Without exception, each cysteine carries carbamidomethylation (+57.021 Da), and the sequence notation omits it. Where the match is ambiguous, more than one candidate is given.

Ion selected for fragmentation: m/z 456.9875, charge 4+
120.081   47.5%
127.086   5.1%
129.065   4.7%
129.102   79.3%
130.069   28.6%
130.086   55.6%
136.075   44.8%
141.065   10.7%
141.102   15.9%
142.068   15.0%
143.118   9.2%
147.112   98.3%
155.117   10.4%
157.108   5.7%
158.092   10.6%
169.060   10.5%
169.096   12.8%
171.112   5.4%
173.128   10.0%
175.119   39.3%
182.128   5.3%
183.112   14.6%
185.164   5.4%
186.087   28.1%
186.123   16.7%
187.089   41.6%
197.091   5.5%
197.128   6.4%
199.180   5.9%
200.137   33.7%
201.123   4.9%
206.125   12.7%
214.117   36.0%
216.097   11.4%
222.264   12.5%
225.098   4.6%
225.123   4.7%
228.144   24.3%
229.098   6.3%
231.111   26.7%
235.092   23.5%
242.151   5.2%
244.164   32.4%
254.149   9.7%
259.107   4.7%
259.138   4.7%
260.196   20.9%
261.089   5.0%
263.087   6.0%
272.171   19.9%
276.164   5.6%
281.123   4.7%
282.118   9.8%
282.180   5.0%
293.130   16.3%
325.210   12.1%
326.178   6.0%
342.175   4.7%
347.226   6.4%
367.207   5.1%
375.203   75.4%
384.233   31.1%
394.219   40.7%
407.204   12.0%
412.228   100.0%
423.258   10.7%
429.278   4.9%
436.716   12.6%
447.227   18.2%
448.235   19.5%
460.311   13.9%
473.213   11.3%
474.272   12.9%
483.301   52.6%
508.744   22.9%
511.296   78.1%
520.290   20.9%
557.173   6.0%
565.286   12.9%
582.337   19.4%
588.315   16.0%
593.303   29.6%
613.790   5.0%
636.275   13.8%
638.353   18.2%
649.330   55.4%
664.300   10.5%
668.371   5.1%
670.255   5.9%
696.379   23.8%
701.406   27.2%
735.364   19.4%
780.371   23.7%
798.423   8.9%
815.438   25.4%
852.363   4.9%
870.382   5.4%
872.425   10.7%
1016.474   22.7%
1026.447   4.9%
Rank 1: RAPSVANIGSHCDLSLK
Posterior probability: 0.99
Molecular formula: C76H129N25O25S
Calculated monoisotopic mass: 1823.9312 Da
Error: -5.6 ppm
Cleavages seen: 12 of 16
Taxon: Mus musculus
What each peak is: y(1) = 147.112 | y(2) = 260.196 | y(3) = 347.226 | y(4) = 460.311 | y(6) = 735.364 | y(7) = 872.425 | y(7)++ = 436.716 | y(9) = 1016.474 | y(9)++ = 508.744 | y(10)++ = 565.286 | b(2) = 228.144 | b(4) = 412.228 | b(5) = 511.296 | b(6) = 582.337 | b(7) = 696.379 | y(1)-H2O = 129.102 | y(1)-NH3 = 130.086 | y(11)-NH3++ = 613.790 | b(4)-H2O = 394.219 | a(4) = 384.233 | a(5) = 483.301 | int. GSH = 282.118
Probable second peptide in the scan: VNINVPMK (2+), giving b(2) = 214.117 | y(3) = 375.203 | y(4) = 474.272 | y(5) = 588.315 | y(7) = 815.438

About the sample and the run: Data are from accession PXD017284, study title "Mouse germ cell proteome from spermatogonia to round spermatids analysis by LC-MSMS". Sampled organism(s): Mus musculus. Experimental condition: material: male germ cells; fraction: fraction 4. Proteins were subjected to digestion with trypsin. Tandem mass spectra were obtained on Q Exactive HF by means of HCD fragmentation.